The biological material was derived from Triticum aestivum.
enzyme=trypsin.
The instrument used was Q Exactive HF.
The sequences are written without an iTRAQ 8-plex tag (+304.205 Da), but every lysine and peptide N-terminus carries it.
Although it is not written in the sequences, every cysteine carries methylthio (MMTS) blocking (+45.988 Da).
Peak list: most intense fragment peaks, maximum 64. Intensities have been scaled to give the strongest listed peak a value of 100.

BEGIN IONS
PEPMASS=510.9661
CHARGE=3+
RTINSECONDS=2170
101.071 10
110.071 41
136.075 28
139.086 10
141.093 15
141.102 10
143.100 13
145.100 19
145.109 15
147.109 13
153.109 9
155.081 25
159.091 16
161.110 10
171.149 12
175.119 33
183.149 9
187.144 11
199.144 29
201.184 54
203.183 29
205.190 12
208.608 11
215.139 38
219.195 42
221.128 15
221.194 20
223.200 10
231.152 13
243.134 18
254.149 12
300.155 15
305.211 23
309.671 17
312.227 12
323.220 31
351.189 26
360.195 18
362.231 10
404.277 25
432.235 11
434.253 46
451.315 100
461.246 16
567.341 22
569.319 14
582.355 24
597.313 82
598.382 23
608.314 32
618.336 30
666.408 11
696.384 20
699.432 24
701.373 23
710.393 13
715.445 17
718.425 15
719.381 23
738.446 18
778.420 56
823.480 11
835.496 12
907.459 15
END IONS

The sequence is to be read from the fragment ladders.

The 3+ precursor at m/z 510.9661 corresponds to a neutral mass of 1529.876 Da.

y series, C-terminal residue first, counted from water plus a proton (19.018):
y1 451.315: +432.297 = K(+304.21)
y2 582.355: +131.040 = M
y? 738.446: +156.091 = a gap, perhaps R, or G + V
y? 835.496: +97.050 = P
Difference between MH+ and the last y ion: 695.39 = an unresolved gap

b series, N-terminal end first, starting from the mass of a proton (1.007):
b1 434.253: +433.246 = E with the terminal +304.21
b2 597.313: +163.060 = Y
b3 696.384: +99.071 = V

Combined: EYVP[156.091 Da]MK. These steps give only the mass of each gap.

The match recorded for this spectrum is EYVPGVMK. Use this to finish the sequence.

GV accounts for the 156.091 gap (calc. 156.090).
Whole peptide: calculated 1529.874 Da, measured 1529.876.

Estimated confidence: 0.99
Marked peaks:
136.075	Imm-Y
254.149	int(VPG)
305.211	tag ion
434.253	b1
451.315	y1
569.319	a2
582.355	y2
597.313	b2
696.384	b3
738.446	y4
835.496	y5